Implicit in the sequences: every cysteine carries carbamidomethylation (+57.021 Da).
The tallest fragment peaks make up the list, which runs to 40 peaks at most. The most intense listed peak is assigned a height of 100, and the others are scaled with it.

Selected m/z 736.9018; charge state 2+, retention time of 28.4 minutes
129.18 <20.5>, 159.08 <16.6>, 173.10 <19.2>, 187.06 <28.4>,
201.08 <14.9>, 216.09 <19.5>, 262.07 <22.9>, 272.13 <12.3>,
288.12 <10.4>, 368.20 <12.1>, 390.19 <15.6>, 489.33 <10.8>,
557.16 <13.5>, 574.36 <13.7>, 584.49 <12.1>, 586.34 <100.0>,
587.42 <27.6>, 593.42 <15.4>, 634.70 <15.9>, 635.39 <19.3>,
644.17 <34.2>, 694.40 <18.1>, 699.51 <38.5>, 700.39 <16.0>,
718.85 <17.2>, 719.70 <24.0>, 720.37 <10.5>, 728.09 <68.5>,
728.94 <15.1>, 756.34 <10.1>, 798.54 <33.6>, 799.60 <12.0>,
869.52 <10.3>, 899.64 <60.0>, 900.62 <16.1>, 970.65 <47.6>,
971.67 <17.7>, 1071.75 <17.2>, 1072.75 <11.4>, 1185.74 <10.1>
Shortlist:
* GETNTATVLPVKDK (99%)
Modified residues: none
Calculated monoisotopic mass: 1471.7882 Da
Mass error: +0.6 ppm
Bonds covered: 11 of 13
Assignments:
129.18 <20.5> <y1-H2O+>, 159.08 <16.6> <a2+>, 173.10 <19.2> <?>, 187.06 <28.4> <b2+>,
201.08 <14.9> <?>, 216.09 <19.5> <?>, 262.07 <22.9> <y2+>, 272.13 <12.3> <?>,
288.12 <10.4> <b3+>, 368.20 <12.1> <?>, 390.19 <15.6> <y3+>, 489.33 <10.8> <y4+>,
557.16 <13.5> <b6-NH3+>, 574.36 <13.7> <b6+>, 584.49 <12.1> <y11-H2O++>, 586.34 <100.0> <y5+>,
587.42 <27.6> <y5+ iso1>, 593.42 <15.4> <y11++>, 634.70 <15.9> <?>, 635.39 <19.3> <?>,
644.17 <34.2> <y12++>, 694.40 <18.1> <?>, 699.51 <38.5> <y6+>, 700.39 <16.0> <y6+ iso1>,
718.85 <17.2> <?>, 719.70 <24.0> <?>, 720.37 <10.5> <?>, 728.09 <68.5> <precursor-H2O++>,
728.94 <15.1> <?>, 756.34 <10.1> <b8-H2O+>, 798.54 <33.6> <y7+>, 799.60 <12.0> <y7+ iso1>,
869.52 <10.3> <b9-H2O+>, 899.64 <60.0> <y8+>, 900.62 <16.1> <y8+ iso1>, 970.65 <47.6> <y9+>,
971.67 <17.7> <y9+ iso1>, 1071.75 <17.2> <y10+>, 1072.75 <11.4> <y10+ iso1>, 1185.74 <10.1> <y11+>

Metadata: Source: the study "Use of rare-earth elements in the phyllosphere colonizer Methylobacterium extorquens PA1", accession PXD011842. The analysed material came from Methylorubrum extorquens PA1. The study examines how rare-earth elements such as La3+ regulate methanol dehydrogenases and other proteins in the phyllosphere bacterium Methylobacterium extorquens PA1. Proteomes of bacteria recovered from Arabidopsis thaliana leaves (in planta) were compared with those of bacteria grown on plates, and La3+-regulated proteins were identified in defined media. The digesting enzyme was trypsin. Recorded with HCD fragmentation (instrument: Orbitrap Fusion). Fragment masses are of low resolution, good to about 0.5 m/z.